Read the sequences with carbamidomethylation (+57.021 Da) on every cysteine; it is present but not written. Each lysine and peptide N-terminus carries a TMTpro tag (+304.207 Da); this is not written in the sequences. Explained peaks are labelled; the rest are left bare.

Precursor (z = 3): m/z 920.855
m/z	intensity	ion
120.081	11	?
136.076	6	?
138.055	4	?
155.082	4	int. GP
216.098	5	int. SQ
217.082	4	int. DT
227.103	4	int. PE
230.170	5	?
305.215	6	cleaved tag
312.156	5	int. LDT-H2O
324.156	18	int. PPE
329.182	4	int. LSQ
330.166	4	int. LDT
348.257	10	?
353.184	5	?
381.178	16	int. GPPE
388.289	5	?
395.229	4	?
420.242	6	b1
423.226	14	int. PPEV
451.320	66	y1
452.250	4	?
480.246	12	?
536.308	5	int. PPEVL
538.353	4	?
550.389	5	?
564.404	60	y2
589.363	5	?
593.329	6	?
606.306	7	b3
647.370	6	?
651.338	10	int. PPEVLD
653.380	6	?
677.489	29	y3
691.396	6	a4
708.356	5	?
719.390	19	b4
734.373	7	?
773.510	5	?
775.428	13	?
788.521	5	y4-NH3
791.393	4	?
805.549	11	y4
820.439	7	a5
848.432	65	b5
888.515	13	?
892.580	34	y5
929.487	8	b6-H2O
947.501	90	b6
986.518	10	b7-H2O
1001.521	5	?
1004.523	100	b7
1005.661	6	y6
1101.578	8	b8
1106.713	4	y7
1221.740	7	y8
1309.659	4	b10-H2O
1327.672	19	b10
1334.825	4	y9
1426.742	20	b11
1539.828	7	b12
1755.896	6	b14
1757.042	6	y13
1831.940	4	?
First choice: DEGLEVGPPEVLDTLSQLLK 99%
Modifications: only the fixed ones
Elemental formula: C111[13C]14H208N24[15N]4O40
Matched intensity: 82%
Bond coverage: 17 of 19
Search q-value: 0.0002
Source protein: Unconventional myosin-IXb (Myo9b, Q63358)
Residues: 424-443
Organism: Rattus norvegicus
Precursor neutral mass: 2759.543 Da
Order not shown by the fragments: E2-G3, P9-E10

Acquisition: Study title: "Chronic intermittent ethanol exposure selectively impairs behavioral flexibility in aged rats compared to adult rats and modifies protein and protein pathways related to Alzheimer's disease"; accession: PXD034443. In terms of species, the sample is from Rattus norvegicus. The sample: material: hippocampus; time: aged (70 weeks old at start); tmt mix: ethanol gavage and water gavage rats; fraction: 4. The proteins underwent trypsin digestion. The mass spectrometer used for acquisition was Q Exactive HF.